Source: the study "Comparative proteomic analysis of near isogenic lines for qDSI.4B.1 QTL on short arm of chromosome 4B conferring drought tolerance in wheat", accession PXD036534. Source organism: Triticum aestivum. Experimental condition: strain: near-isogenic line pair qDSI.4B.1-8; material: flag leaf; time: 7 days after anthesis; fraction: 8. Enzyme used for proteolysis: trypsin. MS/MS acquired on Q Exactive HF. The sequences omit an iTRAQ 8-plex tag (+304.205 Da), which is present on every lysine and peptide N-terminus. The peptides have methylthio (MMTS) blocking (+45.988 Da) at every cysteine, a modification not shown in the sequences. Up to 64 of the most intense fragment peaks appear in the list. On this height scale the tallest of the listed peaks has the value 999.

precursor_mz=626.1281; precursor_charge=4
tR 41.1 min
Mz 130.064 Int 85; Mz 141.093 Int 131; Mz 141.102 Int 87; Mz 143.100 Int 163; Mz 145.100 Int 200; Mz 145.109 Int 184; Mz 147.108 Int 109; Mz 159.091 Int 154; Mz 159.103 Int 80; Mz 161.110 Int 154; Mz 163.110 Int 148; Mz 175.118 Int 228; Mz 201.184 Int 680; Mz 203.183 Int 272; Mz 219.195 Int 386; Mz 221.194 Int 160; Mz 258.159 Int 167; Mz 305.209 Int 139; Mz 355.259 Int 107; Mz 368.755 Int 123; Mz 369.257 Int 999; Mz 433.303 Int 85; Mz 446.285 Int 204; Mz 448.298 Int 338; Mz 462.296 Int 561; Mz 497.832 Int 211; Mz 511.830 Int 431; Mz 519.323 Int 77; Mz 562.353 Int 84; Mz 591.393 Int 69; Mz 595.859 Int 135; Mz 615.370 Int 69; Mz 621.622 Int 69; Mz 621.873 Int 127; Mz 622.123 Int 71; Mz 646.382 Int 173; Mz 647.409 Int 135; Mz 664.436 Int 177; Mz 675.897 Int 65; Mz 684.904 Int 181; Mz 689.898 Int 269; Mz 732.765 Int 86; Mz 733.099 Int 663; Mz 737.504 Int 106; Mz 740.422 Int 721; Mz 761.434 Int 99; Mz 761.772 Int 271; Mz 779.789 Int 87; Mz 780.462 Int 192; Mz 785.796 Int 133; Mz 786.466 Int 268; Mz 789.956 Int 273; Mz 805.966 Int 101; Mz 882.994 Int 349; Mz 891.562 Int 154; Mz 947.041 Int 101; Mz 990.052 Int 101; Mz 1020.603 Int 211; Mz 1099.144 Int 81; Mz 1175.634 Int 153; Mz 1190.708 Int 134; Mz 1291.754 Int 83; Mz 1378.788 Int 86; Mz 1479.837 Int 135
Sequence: KWVTSTGIENIGKR - 0.99
Molecular formula: C91[13C]21H189N30[15N]3O30 | Monoisotopic mass: 2500.4894 Da | Precursor error: -2.4 ppm | Backbone bonds with an ion: 11 of 13
Fragment assignments: 175.118 y_1, 664.436 y_3, 891.562 y_5, 446.285 y_5++, 1020.603 y_6, 1190.708 y_8, 595.859 y_8++, 1291.754 y_9, 646.382 y_9++, 1378.788 y_10, 689.898 y_10++, 1479.837 y_11, 740.422 y_11++, 789.956 y_12++, 882.994 y_13++, 737.504 b_1, 369.257 b_1++, 462.296 b_2++, 511.830 b_3++, 562.353 b_4++, 684.904 b_7++, 805.966 b_9++, 647.409 y_3-NH3, 675.897 b_7-H2O++, 621.622 precursor-H2O++++, 621.873 precursor-NH3++++, 159.091 immonium W, 305.209 whole tag, 622.123 precursor-NH3++++ isotope